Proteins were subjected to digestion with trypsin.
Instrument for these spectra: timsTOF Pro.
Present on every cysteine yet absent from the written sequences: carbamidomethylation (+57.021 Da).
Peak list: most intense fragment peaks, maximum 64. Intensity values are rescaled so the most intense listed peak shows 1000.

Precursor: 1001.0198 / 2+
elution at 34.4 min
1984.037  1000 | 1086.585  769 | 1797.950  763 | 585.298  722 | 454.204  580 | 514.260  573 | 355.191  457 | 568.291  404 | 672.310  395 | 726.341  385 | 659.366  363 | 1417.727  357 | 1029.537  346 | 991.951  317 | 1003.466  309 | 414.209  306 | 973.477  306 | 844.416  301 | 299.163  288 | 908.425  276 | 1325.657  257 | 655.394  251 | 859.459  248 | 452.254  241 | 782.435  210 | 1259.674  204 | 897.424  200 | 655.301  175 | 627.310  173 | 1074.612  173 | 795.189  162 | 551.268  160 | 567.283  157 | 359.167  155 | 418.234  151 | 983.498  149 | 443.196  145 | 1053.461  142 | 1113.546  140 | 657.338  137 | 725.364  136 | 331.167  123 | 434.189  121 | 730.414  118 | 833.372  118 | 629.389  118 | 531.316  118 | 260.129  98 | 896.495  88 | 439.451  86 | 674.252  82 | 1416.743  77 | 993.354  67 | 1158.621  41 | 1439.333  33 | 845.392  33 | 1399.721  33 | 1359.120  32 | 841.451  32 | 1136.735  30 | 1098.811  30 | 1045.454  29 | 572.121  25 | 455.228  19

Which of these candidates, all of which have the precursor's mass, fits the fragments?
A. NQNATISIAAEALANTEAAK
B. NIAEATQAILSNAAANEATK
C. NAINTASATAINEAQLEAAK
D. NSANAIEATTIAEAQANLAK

C, i.e. NAINTASATAINEAQLEAAK. Count of matched b and y ions: 2 for A, 0 for B, 11 for C and 1 for D.

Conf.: 0.99
Assigned peaks:
m/z 418.234: y4
m/z 514.260: b5
m/z 531.316: y5
m/z 567.283: b6-H2O
m/z 585.298: b6
m/z 655.301: b7-NH3
m/z 659.366: y6
m/z 725.364: b8-H2O
m/z 726.341: b8-NH3
m/z 730.414: y7
m/z 841.451: y8-H2O
m/z 844.416: b9
m/z 859.459: y8
m/z 973.477: y9
m/z 1086.585: y10
m/z 1325.657: b14-NH3
m/z 1399.721: y14-NH3
m/z 1416.743: y14
m/z 1797.950: y18-H2O